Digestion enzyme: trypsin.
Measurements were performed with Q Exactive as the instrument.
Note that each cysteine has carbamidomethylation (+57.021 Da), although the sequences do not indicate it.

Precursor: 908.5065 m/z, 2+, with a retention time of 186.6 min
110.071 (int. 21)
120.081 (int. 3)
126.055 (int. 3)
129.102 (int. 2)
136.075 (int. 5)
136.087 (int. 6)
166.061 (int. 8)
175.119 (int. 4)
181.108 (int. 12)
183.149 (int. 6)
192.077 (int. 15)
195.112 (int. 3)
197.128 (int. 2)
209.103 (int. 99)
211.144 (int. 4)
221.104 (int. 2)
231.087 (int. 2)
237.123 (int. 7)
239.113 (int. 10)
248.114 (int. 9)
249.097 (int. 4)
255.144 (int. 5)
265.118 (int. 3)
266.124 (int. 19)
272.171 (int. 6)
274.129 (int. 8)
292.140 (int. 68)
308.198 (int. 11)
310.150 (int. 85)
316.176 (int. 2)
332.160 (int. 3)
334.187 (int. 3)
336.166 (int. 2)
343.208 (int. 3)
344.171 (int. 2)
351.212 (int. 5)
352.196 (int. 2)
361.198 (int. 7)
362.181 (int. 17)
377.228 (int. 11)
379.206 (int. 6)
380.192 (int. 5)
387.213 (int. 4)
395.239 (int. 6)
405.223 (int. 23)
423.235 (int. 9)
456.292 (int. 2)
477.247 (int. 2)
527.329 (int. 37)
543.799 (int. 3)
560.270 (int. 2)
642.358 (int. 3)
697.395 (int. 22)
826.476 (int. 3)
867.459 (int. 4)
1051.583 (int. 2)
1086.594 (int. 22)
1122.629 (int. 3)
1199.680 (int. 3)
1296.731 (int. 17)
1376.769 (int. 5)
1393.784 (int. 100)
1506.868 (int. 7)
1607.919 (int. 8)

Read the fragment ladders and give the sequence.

The uncharged mass of the precursor at m/z 908.5065 (2+) is 1814.998 Da.

y ladder, starting at 19.018 for water plus a proton, read from the C-terminus:
y1 175.119: +156.101 = R
y2 272.171: +97.052 = P
y3 343.208: +71.037 = A
y4 456.292: +113.084 = L/I
y5 527.329: +71.037 = A
y6 642.358: +115.029 = D
y8 826.476: +184.118 = a gap consistent with A + L/I
y10 1086.594: +260.118 = a gap consistent with L/I + M(+15.99), or P + Y
y11 1199.680: +113.086 = L/I
y12 1296.731: +97.051 = P
y13 1393.784: +97.053 = P
y14 1506.868: +113.084 = L/I
y15 1607.919: +101.051 = T
Delta mass, final y ion to intact peptide (MH+): 208.09 = a gap consistent with A + H

The b series is read from the N-terminus and starts from a proton (1.007):
b2 209.103: +208.096 = a gap consistent with A + H
b3 310.150: +101.047 = T
b4 423.235: +113.085 = L/I

Combined: [gap 208.096]TLPPL[gap 260.118][gap 184.118]DALAPR. These steps give only the mass of each gap. Mass does not tell L from I, so L stands for either.

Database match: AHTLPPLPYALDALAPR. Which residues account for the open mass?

- AH: calculated 208.096, observed 208.096
- PY: calculated 260.116, observed 260.118
- AL: calculated 184.121, observed 184.118
Whole peptide: calculated 1815.004 Da, measured 1814.998.

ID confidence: secure
Fragment ions:
175.119 y1
272.171 y2
343.208 y3
456.292 y4
527.329 y5
642.358 y6
826.476 y8
1086.594 y10
543.799 y10++
1199.680 y11
1296.731 y12
1393.784 y13
697.395 y13++
1506.868 y14
1607.919 y15
209.103 b2
310.150 b3
423.235 b4
255.144 y2-NH3
292.140 b3-H2O
405.223 b4-H2O
181.108 a2
395.239 a4
183.149 internal LP-CO
195.112 internal PP
211.144 internal LP
221.104 internal HT-H2O
239.113 internal HT
308.198 internal LPP
332.160 internal PYA
334.187 internal HTL-H2O
352.196 internal HTL
560.270 internal PYALD
110.071 H immonium
136.075 Y immonium